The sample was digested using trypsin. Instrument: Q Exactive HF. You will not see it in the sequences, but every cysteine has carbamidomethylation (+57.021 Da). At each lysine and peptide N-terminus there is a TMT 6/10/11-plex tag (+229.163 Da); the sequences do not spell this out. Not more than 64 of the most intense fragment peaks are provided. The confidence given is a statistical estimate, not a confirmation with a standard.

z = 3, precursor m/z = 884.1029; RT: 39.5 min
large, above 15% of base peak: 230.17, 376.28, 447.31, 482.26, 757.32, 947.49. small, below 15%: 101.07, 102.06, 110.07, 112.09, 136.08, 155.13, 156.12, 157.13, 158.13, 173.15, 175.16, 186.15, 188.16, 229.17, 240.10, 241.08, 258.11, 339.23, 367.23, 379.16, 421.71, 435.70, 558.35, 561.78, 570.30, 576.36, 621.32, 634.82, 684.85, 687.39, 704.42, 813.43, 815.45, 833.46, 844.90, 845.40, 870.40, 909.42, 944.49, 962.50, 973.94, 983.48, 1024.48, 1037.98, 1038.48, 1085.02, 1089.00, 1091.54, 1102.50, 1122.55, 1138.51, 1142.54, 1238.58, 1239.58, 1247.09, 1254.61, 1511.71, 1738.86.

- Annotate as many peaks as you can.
  376.28: y1 +K, 447.31: y2 +A, 576.36: y3 +E, 704.42: y4 +Q, 833.46: y5 +E, 962.50: y6 +E, 1091.54: y7 +E, 1254.61: y8 +Y, 1511.71: y10 +EQ, 947.49: y13^2 +LLR, 1085.02: y15^2 +CD, 1142.54: y16^2 +D, 367.23: b1 +H, 482.26: b2 +D, 757.32: b4 +CD, 379.16: b4^2, 870.40: b5 +L, 435.70: b5^2, 983.48: b6 +L, 570.30: b7^2 +R, 634.82: b8^2 +E, 844.90: b11^2 +QYE, 909.42: b12^2 +E, 973.94: b13^2 +E, 1037.98: b14^2 +Q, 1102.50: b15^2 +E, 558.35: y3-H2O, 687.39: y4-NH3, 815.45: y5-H2O, 944.49: y6-H2O, 1122.55: b7-NH3, 561.78: b7-NH3^2, 339.23: a1, 240.10: internal EQ-H2O, 258.11: internal EQ, 101.07: imm. Q, 102.06: imm. E, 110.07: imm. H, 112.09: imm. R-NH3, 136.08: imm. Y, 230.17: intact tag, 845.40: b11^2 iso1, 1038.48: b14^2 iso1

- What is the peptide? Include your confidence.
  HDCDLLREQYEEEQEAK, 0.99

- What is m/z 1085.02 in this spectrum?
  The ion observed at m/z 1085.02 is y15^2. It represents the last 15 residues (CDLLREQYEEEQEAK), charge 2+.

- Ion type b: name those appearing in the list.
  b1, b2, b4, b5, b6, b7, b8, b11, b12, b13, b14 and b15.

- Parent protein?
  Myosin-4 (Myh4, Q5SX39), residues 1342 to 1358; it is shared, with other genes numbering 1.

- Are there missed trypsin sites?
  The sequence shows 1: after R7.